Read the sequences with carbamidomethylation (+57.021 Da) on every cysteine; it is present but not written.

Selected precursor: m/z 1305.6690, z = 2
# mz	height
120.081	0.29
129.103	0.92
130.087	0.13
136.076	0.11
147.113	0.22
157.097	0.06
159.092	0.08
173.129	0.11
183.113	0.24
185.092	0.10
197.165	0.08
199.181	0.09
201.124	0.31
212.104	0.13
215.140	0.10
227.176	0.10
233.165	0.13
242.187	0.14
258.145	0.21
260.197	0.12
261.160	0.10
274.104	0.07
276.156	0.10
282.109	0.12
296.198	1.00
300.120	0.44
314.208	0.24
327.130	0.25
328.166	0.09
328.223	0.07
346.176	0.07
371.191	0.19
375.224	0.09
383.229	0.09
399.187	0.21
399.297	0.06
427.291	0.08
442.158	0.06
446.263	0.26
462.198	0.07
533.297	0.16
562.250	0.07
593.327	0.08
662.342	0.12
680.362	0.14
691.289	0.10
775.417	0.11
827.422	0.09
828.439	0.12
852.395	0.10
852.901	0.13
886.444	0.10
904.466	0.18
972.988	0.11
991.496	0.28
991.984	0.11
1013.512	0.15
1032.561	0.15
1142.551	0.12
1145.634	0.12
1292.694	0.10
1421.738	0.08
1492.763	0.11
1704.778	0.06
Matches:
  VTILSDPNDYAEFLKELESGEIK [0.99]
Precursor mass error: +4.7 ppm | Matched intensity: 75% | Cleavages seen: 16 of 22 | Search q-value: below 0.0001 | Protein: Bifunctional purine biosynthesis protein (ad-5, Q7SDI1)
Peak labels: 147.113 y1; 260.197 y2; 446.263 y4; 533.297 y5; 662.342 y6; 775.417 y7; 904.466 y8; 1032.561 y9; 1145.634 y10; 1292.694 y11; 1421.738 y12; 828.439 y14(2+); 991.496 y17(2+); 201.124 b2; 314.208 b3; 427.291 b4; 129.103 y1-H2O; 130.087 y1-NH3; 242.187 y2-H2O; 886.444 y8-H2O; 183.113 b2-H2O; 296.198 b3-H2O; 173.129 a2; 399.297 a4; 199.181 internal-IL-CO; 212.104 internal-PN; 215.140 internal-TI; 227.176 internal-IL; 233.165 internal-FL-CO; 258.145 internal-KE; 261.160 internal-FL; 274.104 internal-ESG; 282.109 internal-SDP-H2O; 300.120 internal-SDP; 327.130 internal-DPN; 328.223 internal-TIL; 442.158 internal-DPND; 120.081 imm. F; 136.076 imm. Y

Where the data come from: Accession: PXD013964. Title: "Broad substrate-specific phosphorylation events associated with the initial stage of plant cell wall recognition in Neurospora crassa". The sample was sourced from Neurospora crassa. Sample conditions: strain: FGSC 2489; genotype: wild type; medium: Vogel's salts, pre-grown on 2% sucrose; treatment: cellobiose; dose: 0.5%; time: 2 minute. Proteolysis: trypsin. Tandem mass spectra were obtained on Q Exactive.